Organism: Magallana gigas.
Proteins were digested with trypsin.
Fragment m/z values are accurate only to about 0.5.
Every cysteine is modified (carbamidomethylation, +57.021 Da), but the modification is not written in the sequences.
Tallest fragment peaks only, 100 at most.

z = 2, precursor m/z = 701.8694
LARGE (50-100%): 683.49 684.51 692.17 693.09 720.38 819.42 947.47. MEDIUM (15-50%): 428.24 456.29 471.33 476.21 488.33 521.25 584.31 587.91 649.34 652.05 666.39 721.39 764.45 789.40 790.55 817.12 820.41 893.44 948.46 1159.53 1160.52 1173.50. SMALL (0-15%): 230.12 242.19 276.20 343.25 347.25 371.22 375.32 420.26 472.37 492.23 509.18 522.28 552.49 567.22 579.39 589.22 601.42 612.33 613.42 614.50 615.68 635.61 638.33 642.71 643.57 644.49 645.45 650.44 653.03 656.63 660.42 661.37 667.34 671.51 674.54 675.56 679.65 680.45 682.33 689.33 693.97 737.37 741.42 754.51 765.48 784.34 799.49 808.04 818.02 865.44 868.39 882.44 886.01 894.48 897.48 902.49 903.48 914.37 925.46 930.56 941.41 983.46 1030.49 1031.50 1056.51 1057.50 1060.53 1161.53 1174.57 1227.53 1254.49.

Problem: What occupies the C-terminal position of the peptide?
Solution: Lysine, written K.

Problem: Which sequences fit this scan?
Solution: LDNLQVAQTSWK
Posterior probability: 99%

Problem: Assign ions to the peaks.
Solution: y(3) = 420.26; y(4) = 521.25; y(5) = 649.34; y(6) = 720.38; y(7) = 819.42; y(8) = 947.47; y(9) = 1060.53; y(10)^2+ = 587.91; b(3) = 343.25; b(4) = 456.29; b(5) = 584.31; b(6) = 683.49; b(7) = 754.51; b(8) = 882.44; b(9) = 983.46; y(8)-NH3 = 930.56; b(5)-NH3 = 567.22; b(6)-NH3 = 666.39; b(7)-NH3 = 737.37; b(8)-NH3 = 865.44; a(4) = 428.24; p-H2O^2+ = 693.09; y(4) M+1 = 522.28; y(5) M+1 = 650.44; b(6)-NH3 M+1 = 667.34; y(6) M+1 = 721.39; y(7) M+1 = 820.41; y(8) M+1 = 948.46

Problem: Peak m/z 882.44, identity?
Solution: The peak at m/z 882.44 comes from b(8), that is, the first 8 residues (LDNLQVAQ), charge 1+.

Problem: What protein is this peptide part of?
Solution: protein kinase C (A0A8W8KLA2), residues 396 to 407 (other genes whose proteins hold it: 1).

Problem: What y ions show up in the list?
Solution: y3, y4, y5, y6, y7, y8, y9 and y10.